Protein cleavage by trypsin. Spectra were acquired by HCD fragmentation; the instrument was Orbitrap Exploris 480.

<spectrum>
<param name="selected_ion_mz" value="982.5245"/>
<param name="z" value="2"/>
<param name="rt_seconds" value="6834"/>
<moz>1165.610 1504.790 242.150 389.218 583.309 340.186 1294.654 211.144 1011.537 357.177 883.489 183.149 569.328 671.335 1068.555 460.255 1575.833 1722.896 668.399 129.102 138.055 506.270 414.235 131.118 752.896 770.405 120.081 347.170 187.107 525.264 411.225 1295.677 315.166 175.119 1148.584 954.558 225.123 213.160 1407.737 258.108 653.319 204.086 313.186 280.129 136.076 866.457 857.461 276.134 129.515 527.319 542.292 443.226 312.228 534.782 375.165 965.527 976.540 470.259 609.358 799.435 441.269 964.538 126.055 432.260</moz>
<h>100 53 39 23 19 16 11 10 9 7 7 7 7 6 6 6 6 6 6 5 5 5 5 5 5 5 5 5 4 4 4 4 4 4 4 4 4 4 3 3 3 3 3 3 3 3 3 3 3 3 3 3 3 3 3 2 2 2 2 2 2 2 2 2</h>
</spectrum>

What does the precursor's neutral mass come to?
The m/z less the proton mass (1.00728), all multiplied by 2, is 1963.034 Da.

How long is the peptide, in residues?
18 residues in total.

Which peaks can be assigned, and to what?
imm(F) = 120.081, y(1) = 175.119, internal PL-CO = 183.149, internal PL = 211.144, b(2)-NH3 = 225.123, b(2) = 242.150, internal QF = 276.134, internal PLE = 340.186, internal QFA = 347.170, b(3) = 389.218, internal APLE = 411.225, a(4) = 432.260, b(4)-NH3 = 443.226, b(4) = 460.255, y(9)++ = 506.270, y(10)++ = 534.782, y(11)++ = 583.309, y(14)++ = 752.896, b(7) = 799.435, y(7) = 857.461, y(9) = 1011.537, y(10) = 1068.555, y(11)-NH3 = 1148.584, y(11) = 1165.610, y(12) = 1294.654, y(13) = 1407.737, y(14) = 1504.790, y(15) = 1575.833, y(16) = 1722.896

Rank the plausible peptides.
IQFAPLEPGPGPWAQTVR, confident, 99%